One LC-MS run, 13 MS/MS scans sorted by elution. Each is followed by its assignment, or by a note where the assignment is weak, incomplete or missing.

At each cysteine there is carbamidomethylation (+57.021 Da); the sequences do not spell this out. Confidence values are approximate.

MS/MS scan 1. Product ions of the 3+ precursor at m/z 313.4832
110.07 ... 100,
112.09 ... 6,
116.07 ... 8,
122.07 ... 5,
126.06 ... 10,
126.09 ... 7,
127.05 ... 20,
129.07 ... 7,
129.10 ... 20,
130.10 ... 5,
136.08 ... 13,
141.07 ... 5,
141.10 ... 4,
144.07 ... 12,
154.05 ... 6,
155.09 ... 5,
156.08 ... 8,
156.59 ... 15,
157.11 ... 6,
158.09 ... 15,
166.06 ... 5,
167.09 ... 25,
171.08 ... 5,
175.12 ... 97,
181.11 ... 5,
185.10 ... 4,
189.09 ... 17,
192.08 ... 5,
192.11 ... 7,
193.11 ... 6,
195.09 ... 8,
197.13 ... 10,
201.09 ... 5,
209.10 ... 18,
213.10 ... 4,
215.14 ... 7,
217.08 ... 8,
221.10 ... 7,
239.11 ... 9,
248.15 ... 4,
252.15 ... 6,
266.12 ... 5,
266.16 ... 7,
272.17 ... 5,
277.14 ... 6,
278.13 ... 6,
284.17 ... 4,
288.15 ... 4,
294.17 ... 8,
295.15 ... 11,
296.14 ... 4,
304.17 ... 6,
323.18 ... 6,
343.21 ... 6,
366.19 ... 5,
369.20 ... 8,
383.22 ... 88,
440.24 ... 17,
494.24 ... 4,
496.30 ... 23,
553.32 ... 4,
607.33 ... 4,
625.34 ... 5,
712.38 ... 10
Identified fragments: y1 (175.12), y2++ (156.59), y3 (383.22), y3++ (192.11), b2 (294.17), b3++ (221.10), y1-H2O (157.11), y1-NH3 (158.09), y2-NH3 (295.15), y3-NH3 (366.19), b2-NH3 (277.14), int AH-CO (181.11), int AH (209.10), Imm-H (110.07), Imm-R-NH3 (112.09)
Best hit: RHM[Oxidation]DAHR (confidence 40%)
Observed mass: 937.428 Da

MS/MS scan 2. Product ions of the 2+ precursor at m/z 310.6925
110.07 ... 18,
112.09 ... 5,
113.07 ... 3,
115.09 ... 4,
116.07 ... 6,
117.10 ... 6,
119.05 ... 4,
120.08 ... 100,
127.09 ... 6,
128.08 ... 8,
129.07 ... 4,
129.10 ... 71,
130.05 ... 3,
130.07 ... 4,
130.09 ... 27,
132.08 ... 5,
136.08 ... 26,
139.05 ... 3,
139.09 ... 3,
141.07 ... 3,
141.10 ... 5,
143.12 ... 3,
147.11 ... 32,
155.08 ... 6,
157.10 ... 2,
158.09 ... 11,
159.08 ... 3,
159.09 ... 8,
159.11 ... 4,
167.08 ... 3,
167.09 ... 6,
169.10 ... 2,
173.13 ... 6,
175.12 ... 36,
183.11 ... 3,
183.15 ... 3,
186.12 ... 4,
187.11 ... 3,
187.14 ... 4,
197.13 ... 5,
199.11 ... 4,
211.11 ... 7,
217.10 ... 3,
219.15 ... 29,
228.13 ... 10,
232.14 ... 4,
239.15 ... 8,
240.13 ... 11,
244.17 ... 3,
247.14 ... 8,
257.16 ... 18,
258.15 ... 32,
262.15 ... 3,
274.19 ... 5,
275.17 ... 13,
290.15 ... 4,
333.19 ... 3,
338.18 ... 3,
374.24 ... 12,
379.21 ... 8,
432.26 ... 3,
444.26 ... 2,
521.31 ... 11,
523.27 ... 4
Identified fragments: none
Best hit: no confident match
Observed mass: 619.370 Da

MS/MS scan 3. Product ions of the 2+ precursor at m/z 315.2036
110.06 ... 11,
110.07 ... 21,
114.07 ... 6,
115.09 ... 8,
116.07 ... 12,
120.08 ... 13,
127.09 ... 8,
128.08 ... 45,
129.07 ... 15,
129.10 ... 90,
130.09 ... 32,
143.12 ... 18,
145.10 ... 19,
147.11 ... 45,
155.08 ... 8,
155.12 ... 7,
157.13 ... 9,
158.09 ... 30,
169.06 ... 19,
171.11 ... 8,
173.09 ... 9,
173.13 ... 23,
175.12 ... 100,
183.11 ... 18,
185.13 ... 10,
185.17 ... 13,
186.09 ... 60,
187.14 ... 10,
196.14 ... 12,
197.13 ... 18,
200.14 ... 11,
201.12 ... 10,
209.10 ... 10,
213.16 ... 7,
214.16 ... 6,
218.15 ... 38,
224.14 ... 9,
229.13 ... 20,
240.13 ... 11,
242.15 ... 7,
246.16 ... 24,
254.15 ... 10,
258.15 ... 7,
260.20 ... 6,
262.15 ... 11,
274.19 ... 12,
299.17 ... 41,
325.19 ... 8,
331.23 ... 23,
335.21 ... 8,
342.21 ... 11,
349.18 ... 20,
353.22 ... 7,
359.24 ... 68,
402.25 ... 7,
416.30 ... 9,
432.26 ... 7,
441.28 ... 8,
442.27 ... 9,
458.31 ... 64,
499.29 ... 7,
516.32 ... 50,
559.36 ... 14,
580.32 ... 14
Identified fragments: y1 (147.11), y2 (260.20), y3 (331.23), b2 (171.11), b3 (242.15), b4 (299.17), y1-H2O (129.10), y1-NH3 (130.09), y5-NH3 (442.27), b3-H2O (224.14), a2 (143.12), a3 (214.16)
Best hit: GLAGALK (confidence 50%)
Observed mass: 628.393 Da

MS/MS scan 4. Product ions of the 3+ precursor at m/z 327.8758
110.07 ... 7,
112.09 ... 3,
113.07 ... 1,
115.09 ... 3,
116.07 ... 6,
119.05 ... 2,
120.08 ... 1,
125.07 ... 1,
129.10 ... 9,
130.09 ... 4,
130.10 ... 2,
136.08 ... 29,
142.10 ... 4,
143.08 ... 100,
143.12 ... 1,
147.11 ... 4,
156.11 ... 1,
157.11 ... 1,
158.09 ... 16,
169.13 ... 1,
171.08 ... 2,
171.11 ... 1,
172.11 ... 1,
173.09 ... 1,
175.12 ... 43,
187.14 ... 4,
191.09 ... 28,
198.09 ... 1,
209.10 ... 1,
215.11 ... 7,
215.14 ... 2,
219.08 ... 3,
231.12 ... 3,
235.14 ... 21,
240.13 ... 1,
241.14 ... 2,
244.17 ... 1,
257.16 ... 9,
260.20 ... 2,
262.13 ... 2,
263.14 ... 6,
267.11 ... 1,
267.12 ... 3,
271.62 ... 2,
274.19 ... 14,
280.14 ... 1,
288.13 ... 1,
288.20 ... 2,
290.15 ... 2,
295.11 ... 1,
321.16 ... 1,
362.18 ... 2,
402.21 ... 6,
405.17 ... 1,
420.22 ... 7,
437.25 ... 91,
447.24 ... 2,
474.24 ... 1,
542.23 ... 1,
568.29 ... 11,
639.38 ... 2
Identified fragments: y1 (147.11), y2 (260.20), y3++ (187.14), y5 (639.38), b2 (215.14), y1-H2O (129.10), y1-NH3 (130.09), Imm-H (110.07)
Best hit: TLKHELLK (confidence 90%)
Molecular formula: C45H80N12O12
Calculated mass: 980.6019 Da
Share of listed intensity explained: 7%
Bonds covered: 5 of 7
Taxon: Mus musculus
Observed mass: 980.606 Da
Order not shown by the fragments: T1-L2, H4-E5

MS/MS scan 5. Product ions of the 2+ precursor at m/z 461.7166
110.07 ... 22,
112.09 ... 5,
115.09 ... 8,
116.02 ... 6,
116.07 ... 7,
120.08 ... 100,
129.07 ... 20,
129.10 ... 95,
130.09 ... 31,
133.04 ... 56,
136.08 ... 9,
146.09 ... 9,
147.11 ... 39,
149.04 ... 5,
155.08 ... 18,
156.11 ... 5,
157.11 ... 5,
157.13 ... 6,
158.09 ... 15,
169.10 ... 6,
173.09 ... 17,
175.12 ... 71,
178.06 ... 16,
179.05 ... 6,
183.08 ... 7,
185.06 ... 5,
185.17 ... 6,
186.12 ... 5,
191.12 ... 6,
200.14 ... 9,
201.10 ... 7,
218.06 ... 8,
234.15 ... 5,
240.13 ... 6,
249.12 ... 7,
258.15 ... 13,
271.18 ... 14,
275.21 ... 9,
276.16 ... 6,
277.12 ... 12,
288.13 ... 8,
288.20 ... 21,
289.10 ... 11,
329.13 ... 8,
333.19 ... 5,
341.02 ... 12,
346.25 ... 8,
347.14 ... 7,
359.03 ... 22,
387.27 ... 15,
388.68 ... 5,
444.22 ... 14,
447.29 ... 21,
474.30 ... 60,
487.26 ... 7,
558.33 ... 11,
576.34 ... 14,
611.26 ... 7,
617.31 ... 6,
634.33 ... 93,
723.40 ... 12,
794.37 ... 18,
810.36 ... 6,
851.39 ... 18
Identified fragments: y1 (175.12), y2 (288.20), y3 (387.27), y4 (474.30), y5 (634.33), y6 (794.37), y7 (851.39), b2 (129.07), b3 (289.10), y1-H2O (157.11), y1-NH3 (158.09), y2-NH3 (271.18), y5-NH3 (617.31), y6-H2O++ (388.68), int CSV-H2O (329.13), int CSV (347.14), Imm-R-NH3 (112.09), Imm-C(cam) (133.04)
Best hit: AGCCSVLR (confidence 99%)
Molecular formula: C35H63N13O12S2
Calculated mass: 921.4161 Da
Share of listed intensity explained: 40%
Bonds covered: 7 of 7
Taxon: Mus musculus
Observed mass: 921.419 Da
Order not shown by the fragments: none

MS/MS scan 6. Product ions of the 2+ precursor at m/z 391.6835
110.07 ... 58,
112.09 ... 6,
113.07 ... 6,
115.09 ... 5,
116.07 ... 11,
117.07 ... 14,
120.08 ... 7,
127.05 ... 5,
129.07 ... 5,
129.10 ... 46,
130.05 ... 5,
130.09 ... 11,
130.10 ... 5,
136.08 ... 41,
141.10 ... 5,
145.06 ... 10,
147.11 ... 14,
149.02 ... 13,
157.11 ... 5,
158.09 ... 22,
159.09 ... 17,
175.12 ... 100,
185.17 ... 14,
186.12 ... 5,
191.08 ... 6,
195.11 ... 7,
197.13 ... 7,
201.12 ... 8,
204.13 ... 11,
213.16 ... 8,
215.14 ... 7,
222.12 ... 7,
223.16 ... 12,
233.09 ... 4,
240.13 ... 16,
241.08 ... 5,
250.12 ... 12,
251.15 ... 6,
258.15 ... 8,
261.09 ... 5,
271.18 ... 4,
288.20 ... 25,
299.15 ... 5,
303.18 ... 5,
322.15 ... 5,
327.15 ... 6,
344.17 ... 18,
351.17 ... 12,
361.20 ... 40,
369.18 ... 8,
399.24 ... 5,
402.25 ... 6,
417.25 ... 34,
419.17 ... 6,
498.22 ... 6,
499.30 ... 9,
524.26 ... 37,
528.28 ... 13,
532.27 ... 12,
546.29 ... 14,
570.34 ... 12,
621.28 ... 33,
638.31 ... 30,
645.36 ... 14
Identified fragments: none
Best hit: unassigned
Observed mass: 781.352 Da

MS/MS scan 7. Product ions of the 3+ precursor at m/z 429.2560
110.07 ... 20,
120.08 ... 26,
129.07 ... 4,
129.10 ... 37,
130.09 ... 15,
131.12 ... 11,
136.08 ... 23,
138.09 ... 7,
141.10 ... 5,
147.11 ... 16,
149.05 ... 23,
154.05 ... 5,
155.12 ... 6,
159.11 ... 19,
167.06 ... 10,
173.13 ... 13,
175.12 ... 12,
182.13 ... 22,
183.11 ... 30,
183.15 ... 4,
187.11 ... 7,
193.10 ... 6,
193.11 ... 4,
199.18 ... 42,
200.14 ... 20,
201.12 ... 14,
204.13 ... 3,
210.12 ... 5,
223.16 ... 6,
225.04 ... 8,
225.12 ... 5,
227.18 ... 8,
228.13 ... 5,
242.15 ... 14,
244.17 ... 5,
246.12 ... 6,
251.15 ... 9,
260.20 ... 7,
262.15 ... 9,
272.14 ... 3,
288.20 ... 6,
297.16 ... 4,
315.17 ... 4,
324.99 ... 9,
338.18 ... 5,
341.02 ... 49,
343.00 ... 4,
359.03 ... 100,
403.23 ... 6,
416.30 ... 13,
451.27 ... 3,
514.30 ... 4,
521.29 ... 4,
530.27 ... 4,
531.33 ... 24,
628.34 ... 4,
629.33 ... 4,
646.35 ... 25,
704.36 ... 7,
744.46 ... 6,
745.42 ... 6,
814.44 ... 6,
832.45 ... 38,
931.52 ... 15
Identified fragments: y1 (147.11), y2 (260.20), y3 (416.30), y4 (531.33), y5 (646.35), y6 (745.42), y7 (832.45), y8 (931.52), b2 (227.18), y1-H2O (129.10), y1-NH3 (130.09), y3-NH3++ (200.14), y4-NH3 (514.30), y5-H2O (628.34), y5-NH3 (629.33), y5-NH3++ (315.17), y7-H2O (814.44), y9-H2O++ (521.29), a2 (199.18)
Best hit: LLQVSVDDRLK (confidence 99%)
Molecular formula: C56H100N16O18
Calculated mass: 1284.7402 Da
Share of listed intensity explained: 34%
Bonds covered: 9 of 10
Taxon: Mus musculus
Observed mass: 1284.746 Da
Order not shown by the fragments: none

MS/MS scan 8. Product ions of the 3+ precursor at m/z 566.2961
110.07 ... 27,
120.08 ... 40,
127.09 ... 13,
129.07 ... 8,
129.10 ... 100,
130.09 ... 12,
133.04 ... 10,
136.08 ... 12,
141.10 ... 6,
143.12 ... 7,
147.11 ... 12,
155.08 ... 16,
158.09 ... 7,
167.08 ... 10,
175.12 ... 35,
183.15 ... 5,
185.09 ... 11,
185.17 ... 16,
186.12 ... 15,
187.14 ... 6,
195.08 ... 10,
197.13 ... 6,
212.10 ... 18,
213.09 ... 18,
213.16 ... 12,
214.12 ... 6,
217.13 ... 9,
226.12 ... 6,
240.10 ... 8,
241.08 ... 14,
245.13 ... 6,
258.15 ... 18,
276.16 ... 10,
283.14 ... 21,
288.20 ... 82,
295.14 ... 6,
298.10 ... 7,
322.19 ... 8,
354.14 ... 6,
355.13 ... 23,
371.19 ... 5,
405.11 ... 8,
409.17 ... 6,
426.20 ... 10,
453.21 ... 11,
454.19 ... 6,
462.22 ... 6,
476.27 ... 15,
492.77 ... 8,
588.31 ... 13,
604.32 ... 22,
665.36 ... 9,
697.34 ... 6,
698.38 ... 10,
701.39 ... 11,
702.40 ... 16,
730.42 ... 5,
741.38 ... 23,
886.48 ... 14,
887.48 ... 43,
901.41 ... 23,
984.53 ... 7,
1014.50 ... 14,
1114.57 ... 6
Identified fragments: y1 (175.12), y4 (476.27), y5 (604.32), y6 (741.38), y6++ (371.19), y7 (901.41), y8 (1014.50), y1-NH3 (158.09), b2-H2O (240.10), b2-NH3 (241.08), b3-H2O (354.14), b3-NH3 (355.13), b4-H2O (453.21), b4-NH3 (454.19), b6-H2O (665.36), Imm-H (110.07), Imm-C(cam) (133.04)
Best hit: QENVLVICHQAVMR (confidence 90%)
Molecular formula: C71H121N23O21S2
Calculated mass: 1695.8549 Da
Share of listed intensity explained: 27%
Bonds covered: 6 of 13
Observed mass: 1695.866 Da
Order not shown by the fragments: Q1-V6, A11-M13

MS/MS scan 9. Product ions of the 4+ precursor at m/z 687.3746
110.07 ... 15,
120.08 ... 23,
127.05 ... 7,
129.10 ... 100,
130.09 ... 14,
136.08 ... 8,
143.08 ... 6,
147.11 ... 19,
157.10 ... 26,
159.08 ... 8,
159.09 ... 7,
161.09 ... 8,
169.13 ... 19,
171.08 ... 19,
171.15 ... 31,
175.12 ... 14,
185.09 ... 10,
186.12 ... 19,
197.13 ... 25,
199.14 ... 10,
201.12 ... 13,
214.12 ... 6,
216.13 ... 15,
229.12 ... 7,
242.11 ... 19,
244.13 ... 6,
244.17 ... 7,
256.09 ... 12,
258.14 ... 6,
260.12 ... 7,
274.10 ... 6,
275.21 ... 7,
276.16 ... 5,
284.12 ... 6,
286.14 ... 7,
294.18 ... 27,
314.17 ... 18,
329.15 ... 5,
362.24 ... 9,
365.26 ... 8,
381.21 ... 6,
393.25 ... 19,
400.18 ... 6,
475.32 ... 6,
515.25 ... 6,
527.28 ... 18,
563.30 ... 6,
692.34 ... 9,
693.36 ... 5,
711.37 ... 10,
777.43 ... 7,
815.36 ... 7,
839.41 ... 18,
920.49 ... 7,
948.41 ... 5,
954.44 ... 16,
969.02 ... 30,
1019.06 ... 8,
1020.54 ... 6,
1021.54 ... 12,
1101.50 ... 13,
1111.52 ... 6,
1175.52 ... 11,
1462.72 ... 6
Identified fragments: y1 (147.11), y2 (275.21), y3 (362.24), y4 (475.32), y16++ (920.49), y17++ (969.02), b3 (260.12), b6 (515.25), b8 (711.37), y1-H2O (129.10), y1-NH3 (130.09), b2-H2O (171.08), b3-H2O (242.11), b5-H2O (400.18), b8-H2O (693.36), a2 (161.09), int PPV (294.18), int AEQ (329.15), int SPPV (381.21), int PPVV (393.25)
Best hit: TSAASPPVVPSAEQPRPIVEEELSKK (confidence 90%)
Molecular formula: C120H200N32O41
Calculated mass: 2745.4549 Da
Share of listed intensity explained: 40%
Bonds covered: 9 of 25
Taxon: Mus musculus
Observed mass: 2745.469 Da
Order not shown by the fragments: T1-A3, A4-P6, P7-V8, S11-E22

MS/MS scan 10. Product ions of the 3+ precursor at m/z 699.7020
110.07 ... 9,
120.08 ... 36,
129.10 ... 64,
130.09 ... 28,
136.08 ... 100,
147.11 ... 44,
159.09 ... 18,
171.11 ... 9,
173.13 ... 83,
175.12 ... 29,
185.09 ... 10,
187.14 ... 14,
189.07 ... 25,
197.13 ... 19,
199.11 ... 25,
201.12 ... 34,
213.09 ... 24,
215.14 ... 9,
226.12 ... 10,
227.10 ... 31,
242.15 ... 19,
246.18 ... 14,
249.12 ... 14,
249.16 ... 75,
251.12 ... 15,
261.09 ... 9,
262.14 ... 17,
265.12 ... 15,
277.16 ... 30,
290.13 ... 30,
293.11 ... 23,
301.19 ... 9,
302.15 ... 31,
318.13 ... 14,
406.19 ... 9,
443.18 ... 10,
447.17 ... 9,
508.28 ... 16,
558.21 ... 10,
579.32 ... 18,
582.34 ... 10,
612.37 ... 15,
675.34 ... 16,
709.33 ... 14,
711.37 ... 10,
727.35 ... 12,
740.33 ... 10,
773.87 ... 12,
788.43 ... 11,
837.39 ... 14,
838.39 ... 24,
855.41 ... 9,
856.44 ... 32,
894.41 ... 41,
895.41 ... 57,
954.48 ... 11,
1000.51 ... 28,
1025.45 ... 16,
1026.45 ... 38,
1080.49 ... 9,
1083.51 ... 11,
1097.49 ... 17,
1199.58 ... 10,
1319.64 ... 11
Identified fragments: y1 (147.11), y6 (675.34), y7 (788.43), y9 (1000.51), b5 (612.37), b7 (856.44), y1-H2O (129.10), y1-NH3 (130.09), b3-NH3++ (185.09)
Best hit: KQELIEDLQPDISQNAQK (confidence 90%)
Molecular formula: C89H149N25O33
Calculated mass: 2096.0750 Da
Share of listed intensity explained: 17%
Bonds covered: 6 of 17
Taxon: Mus musculus
Observed mass: 2096.084 Da
Order not shown by the fragments: K1-I5, E6-D7, L8-Q9, P10-D11, S13-Q17

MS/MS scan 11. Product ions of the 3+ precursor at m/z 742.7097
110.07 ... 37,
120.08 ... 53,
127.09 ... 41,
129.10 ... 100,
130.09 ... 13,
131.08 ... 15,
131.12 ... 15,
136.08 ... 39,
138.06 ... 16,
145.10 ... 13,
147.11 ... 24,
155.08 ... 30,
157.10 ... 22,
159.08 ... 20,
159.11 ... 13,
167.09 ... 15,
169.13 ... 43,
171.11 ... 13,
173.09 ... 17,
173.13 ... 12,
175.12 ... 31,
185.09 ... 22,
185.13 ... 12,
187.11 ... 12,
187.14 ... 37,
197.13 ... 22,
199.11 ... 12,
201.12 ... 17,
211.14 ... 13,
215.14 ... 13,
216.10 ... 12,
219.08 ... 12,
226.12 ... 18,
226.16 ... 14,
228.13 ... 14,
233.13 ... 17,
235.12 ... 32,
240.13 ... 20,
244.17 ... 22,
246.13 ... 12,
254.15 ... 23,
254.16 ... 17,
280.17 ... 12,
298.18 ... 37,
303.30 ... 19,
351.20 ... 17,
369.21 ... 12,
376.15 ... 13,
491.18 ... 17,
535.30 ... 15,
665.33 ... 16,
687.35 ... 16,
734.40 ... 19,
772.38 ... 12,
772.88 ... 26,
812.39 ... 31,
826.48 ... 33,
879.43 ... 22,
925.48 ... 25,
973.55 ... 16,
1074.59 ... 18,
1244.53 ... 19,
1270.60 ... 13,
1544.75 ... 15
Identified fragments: y1 (147.11), y2 (244.17), y6 (665.33), y7 (812.39), y8 (925.48), y13++ (772.38), b2 (159.08), b3 (216.10), y1-H2O (129.10), y1-NH3 (130.09), y2-H2O (226.16), b15-NH3++ (772.88), a2 (131.08), int AGP (226.12), int GPV (254.15), int PVT-H2O (280.17), int PVT (298.18), int PVTA (369.21), int PYD (376.15), int PYDD (491.18), Imm-F (120.08), Imm-Y (136.08)
Best hit: SAGPVTAVPYDDKIFYNSGPK (confidence 90%)
Molecular formula: C102H152N24O32
Calculated mass: 2225.1004 Da
Share of listed intensity explained: 40%
Bonds covered: 8 of 20
Taxon: Mus musculus
Observed mass: 2225.107 Da
Order not shown by the fragments: S1-A2, P4-V8, P9-K13, Y16-G19

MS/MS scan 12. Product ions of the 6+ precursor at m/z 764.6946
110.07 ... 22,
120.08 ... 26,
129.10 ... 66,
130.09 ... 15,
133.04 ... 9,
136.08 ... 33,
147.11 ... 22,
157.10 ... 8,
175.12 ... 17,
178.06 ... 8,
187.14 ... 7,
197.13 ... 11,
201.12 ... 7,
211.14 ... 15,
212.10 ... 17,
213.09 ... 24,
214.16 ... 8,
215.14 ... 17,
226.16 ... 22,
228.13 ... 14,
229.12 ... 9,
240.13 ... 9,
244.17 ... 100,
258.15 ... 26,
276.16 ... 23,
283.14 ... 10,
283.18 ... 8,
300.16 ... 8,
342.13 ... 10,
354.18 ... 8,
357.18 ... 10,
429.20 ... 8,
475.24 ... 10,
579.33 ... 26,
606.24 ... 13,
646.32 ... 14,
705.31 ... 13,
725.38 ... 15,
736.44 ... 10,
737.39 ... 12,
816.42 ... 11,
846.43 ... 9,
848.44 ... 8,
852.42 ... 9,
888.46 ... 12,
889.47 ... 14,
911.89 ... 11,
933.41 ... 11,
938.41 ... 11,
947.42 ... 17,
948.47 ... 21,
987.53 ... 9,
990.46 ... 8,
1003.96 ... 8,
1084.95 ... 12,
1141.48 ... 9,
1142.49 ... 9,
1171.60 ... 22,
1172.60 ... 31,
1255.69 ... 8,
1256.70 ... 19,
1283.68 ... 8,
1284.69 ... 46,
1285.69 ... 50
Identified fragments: none
Best hit: no confident match
Observed mass: 4582.124 Da

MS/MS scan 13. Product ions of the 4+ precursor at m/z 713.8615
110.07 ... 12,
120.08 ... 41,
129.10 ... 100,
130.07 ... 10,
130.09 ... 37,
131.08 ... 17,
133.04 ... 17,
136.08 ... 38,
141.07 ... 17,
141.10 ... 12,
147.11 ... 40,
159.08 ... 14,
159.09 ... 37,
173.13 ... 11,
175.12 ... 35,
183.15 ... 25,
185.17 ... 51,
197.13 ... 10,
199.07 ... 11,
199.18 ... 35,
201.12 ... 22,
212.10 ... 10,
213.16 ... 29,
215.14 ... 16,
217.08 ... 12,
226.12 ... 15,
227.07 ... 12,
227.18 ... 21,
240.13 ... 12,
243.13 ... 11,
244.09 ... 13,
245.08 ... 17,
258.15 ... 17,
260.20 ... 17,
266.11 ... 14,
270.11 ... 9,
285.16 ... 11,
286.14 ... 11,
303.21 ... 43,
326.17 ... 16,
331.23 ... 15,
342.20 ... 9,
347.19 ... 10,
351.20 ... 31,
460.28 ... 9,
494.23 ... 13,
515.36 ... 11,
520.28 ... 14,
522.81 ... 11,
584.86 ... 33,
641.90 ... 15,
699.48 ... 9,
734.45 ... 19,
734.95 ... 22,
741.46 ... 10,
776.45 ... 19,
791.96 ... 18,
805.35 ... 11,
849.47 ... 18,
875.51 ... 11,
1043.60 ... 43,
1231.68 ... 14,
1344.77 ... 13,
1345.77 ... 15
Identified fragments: y1 (175.12), y2 (303.21), y6 (741.46), y10++ (584.86), y12++ (734.45), y13++ (791.96), y14++ (849.47), b3-H2O (266.11), b5-H2O (494.23), a2 (159.08), Imm-C(cam) (133.04), Imm-W (159.09), y12++ M+1 (734.95)
Best hit: EGPIDLGACNQDDWITAVRPVIEKR (confidence 90%)
Molecular formula: C123H198N36O40S
Calculated mass: 2851.4287 Da
Share of listed intensity explained: 23%
Bonds covered: 7 of 24
Taxon: Mus musculus
Observed mass: 2851.417 Da
Order not shown by the fragments: E1-Q11, W14-I15, T16-R19, P20-E23
Probably mixed in: LVIGQNGILSTPAVSCIIRK (3+), giving y1 (147.11), b2 (213.16), y6 (776.45), y7 (875.51), y9 (1043.60), y11 (1231.68), y12 (1344.77)

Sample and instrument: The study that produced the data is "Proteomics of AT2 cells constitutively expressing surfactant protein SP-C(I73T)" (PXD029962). The sample was taken from Mus musculus. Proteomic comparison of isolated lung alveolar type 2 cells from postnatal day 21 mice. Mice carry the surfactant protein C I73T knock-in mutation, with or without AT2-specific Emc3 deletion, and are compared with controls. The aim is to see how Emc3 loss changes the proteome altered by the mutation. Sample conditions: strain: C57BL/6J; material: isolated lung alveolar type 2 cells; genotype: Sftpc I73T knock-in with Emc3 deletion in AT2 cells (I73T/CreERT;Emc3 flox/flox). Digested with trypsin. Which instrument and fragmentation? Q Exactive HF and HCD.